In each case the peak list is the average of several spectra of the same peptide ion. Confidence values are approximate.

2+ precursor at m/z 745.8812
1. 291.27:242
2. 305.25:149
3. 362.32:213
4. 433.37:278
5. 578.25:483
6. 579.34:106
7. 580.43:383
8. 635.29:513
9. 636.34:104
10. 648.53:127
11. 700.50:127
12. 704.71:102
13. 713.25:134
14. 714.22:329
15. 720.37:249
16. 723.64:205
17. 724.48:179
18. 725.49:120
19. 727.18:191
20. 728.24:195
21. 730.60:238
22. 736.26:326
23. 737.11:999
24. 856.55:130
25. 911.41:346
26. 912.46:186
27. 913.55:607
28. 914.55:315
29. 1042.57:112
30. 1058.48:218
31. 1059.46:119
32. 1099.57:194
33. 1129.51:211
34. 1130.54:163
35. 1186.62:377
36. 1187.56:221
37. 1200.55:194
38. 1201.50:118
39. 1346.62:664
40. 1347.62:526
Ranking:
- (+144.10)-C(+57.02)SGEGIYFAAK(+144.10) - secure, 99%
Modified residues: an iTRAQ 4-plex tag on the N-terminus, carbamidomethylation on C1 and an iTRAQ 4-plex tag on K11; Share of listed intensity explained: 68%; Backbone bonds with an ion: 9 of 10; Stretches of unproven order: I6-Y7
Peak identities: 291.27 (y1 +K(+144.10)), 362.32 (y2 +A), 433.37 (y3 +A), 580.43 (y4 +F), 856.55 (y6 +IY), 913.55 (y7 +G), 1042.57 (y8 +E), 1099.57 (y9 +G), 1186.62 (y10 +S), 305.25 (b1 +(+144.10)-C(+57.02)), 578.25 (b4 +SGE), 635.29 (b5 +G), 911.41 (b7 +IY), 1058.48 (b8 +F), 1129.51 (b9 +A), 1200.55 (b10 +A), 720.37 (a6), 737.11 (prec-H2O++), 579.34 (b4 M+1), 636.34 (b5 M+1), 912.46 (b7 M+1), 914.55 (y7 M+1), 1059.46 (b8 M+1), 1130.54 (b9 M+1), 1187.56 (y10 M+1), 1201.50 (b10 M+1)

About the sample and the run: The sample analysed here came from Arabidopsis thaliana. Spectra were acquired by CID fragmentation. The fragment scans are low resolution (about ±0.5 m/z).